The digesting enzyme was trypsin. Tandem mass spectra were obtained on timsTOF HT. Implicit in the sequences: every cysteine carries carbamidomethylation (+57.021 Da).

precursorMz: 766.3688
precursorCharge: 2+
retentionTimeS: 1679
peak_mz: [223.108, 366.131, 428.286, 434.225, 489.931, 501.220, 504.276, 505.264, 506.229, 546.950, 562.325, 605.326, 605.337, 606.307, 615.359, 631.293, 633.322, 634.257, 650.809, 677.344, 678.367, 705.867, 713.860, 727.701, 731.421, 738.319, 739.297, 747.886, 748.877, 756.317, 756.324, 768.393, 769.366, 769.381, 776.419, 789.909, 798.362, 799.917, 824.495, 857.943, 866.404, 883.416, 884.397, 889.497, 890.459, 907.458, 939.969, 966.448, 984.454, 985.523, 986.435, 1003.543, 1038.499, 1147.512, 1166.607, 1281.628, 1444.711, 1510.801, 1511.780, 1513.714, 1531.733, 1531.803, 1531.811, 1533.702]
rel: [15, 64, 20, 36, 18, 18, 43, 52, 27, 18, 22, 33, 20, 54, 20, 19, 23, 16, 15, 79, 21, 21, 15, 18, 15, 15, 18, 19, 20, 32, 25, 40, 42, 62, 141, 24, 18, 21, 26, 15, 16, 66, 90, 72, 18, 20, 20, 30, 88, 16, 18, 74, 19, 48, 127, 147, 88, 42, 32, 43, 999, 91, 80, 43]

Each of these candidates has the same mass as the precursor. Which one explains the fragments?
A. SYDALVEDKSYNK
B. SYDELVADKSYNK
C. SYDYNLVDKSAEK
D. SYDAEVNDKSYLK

Answer C: SYDYNLVDKSAEK.

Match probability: 99%
Fragment matches: 223.108 [a(2)] | 366.131 [b(3)] | 434.225 [y(4)] | 562.325 [y(5)] | 677.344 [y(6)] | 738.319 [b(6)-H2O] | 739.297 [b(6)-NH3] | 756.317 [b(6)] | 776.419 [y(7)] | 889.497 [y(8)] | 985.523 [y(9)-H2O] | 1003.543 [y(9)] | 1166.607 [y(10)] | 1281.628 [y(11)] | 1444.711 [y(12)] | 1531.733 [precursor]
Probable second peptide in the scan: VTVKPNGKPVM[Oxidation]ENTSGASTYTDYTGVNSK/4 at m/z 766.13, with 428.286 [b(4)] | 504.276 [y(5)] | 605.326 [y(6)] | 768.393 [y(7)] | 824.495 [b(8)] | 883.416 [y(8)]